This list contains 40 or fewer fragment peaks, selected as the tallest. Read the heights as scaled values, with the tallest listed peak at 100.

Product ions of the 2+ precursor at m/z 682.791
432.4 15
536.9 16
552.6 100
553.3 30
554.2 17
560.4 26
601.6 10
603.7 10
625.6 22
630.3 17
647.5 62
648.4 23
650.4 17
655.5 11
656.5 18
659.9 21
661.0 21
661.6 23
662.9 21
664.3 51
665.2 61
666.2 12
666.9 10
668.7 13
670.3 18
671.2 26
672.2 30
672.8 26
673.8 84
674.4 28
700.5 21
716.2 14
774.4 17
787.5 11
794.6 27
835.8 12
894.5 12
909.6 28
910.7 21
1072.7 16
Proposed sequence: EYYDFSQEQR
Probability: 0.99
Modified residues: none | Explained intensity: 35% | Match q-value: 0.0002 | Neutral mass: 1363.567 Da | Order not shown by the fragments: E1-Y2, E8-R10
Assignments: [(432.4, "y3 +EQR"), (560.4, "y4 +Q"), (647.5, "y5 +S"), (794.6, "y6 +F"), (909.6, "y7 +D"), (1072.7, "y8 +Y"), (536.9, "y8^2"), (700.5, "b5-18"), (787.5, "b6-18"), (673.8, "precursor-18^2"), (648.4, "y5 iso1"), (910.7, "y7 iso1")]

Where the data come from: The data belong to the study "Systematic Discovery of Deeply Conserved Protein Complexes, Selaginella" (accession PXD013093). The sample derives from Selaginella moellendorffii. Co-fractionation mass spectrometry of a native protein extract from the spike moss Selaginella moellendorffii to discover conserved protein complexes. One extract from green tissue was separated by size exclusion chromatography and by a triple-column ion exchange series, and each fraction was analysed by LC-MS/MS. Sample details: run type: fraction series; material: green tissue; extract: native protein extract, size exclusion chromatography; fraction: SEC fraction 05. Peptides were produced with trypsin as the protease. Source instrument: Orbitrap Fusion Lumos. Expect fragment mass errors of up to 0.5 m/z.